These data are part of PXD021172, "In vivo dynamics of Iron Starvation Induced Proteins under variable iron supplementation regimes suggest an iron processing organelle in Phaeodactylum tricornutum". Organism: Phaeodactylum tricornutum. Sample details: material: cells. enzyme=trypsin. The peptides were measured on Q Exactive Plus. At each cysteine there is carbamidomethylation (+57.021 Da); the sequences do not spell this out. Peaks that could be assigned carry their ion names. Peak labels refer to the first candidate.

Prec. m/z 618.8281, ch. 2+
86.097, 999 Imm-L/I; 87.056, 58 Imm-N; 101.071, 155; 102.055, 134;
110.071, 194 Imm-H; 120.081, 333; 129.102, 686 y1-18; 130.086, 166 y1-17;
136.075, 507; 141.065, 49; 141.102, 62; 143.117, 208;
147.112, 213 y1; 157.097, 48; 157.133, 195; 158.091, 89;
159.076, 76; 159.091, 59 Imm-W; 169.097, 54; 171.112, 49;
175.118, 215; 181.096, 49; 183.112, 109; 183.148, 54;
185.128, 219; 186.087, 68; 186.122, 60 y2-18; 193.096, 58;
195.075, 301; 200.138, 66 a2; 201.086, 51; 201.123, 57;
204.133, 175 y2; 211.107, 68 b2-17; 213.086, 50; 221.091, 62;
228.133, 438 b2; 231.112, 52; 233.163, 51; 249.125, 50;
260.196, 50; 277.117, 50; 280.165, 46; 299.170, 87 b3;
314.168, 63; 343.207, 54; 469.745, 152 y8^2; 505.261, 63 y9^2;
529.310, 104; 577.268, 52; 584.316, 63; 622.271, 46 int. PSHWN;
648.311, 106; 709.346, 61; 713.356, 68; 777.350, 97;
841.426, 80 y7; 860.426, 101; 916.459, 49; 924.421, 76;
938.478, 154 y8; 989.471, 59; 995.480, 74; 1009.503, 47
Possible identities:
1. LNAPSHWNLGK (near certain)
Molecular formula: C56H85N17O15
Calculated mass: 1235.6411 Da
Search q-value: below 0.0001
Measured neutral mass: 1235.642 Da
Residues the ladder does not order: L1-N2, S5-L9